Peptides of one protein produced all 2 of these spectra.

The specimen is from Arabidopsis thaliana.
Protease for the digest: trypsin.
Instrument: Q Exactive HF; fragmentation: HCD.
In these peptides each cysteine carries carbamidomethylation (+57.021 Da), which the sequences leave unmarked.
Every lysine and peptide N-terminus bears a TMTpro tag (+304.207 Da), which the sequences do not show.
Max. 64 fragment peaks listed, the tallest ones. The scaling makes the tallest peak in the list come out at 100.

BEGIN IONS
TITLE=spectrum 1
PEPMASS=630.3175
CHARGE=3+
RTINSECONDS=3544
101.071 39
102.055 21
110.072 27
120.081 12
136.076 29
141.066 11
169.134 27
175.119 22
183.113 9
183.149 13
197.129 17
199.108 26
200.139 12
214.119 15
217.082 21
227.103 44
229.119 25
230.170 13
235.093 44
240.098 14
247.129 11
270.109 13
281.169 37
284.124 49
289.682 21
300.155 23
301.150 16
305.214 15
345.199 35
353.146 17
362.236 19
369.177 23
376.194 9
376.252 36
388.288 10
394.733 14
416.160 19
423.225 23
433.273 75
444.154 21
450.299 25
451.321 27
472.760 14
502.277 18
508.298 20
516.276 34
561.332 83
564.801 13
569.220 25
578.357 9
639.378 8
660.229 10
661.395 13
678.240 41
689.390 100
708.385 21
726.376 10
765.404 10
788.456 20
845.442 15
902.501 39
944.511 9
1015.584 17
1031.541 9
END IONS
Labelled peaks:
m/z 235.093: y2 +TD
m/z 678.240: y6
m/z 362.236: b1 +G
m/z 433.273: b2 +A
m/z 561.332: b3 +Q
m/z 689.390: b4 +Q
m/z 788.456: b5 +V
m/z 902.501: b6 +N
m/z 1015.584: b7 +L
m/z 217.082: y2-H2O
m/z 660.229: y6-H2O
m/z 661.395: a4
m/z 284.124: internal PEG
m/z 423.225: internal PVPE
m/z 444.154: internal PEGC
m/z 101.071: imm Q
m/z 102.055: imm E
m/z 305.214: tag ion
Peptide call: GAQQVNLPVPEGCTD [confident]

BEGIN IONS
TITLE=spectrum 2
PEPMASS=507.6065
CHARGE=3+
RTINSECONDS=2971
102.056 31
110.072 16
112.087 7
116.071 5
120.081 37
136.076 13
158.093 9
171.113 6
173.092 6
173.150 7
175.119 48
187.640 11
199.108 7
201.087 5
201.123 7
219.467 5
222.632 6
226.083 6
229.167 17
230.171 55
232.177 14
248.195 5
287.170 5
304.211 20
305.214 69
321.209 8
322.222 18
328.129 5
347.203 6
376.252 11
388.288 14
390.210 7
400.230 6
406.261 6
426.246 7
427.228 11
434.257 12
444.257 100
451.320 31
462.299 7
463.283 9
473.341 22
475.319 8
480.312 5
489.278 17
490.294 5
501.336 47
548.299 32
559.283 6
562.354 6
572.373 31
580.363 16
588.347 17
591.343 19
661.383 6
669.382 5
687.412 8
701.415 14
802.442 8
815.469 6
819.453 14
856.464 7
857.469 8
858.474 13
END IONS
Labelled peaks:
m/z 175.119: y1 +R
m/z 347.203: y3 +TA
m/z 444.257: y4 +P
m/z 222.632: y4 2+
m/z 559.283: y5 +D
m/z 501.336: b2 +PV
m/z 572.373: b3 +A
m/z 701.415: b4 +E
m/z 158.093: y1-NH3
m/z 426.246: y4-H2O
m/z 427.228: y4-NH3
m/z 473.341: a2
m/z 102.056: imm E
m/z 112.087: imm R-NH3
m/z 120.081: imm F
m/z 305.214: tag ion
Peptide call: PVAENFDPTAR [confident]

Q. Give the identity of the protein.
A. Ribulose bisphosphate carboxylase/oxygenase activase, chloroplastic (RCA, P10896).

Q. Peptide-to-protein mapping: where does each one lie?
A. GAQQVNLPVPEGCTD (439-453), PVAENFDPTAR (454-464).

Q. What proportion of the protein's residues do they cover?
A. 26 of 474 amino acid residues (5%).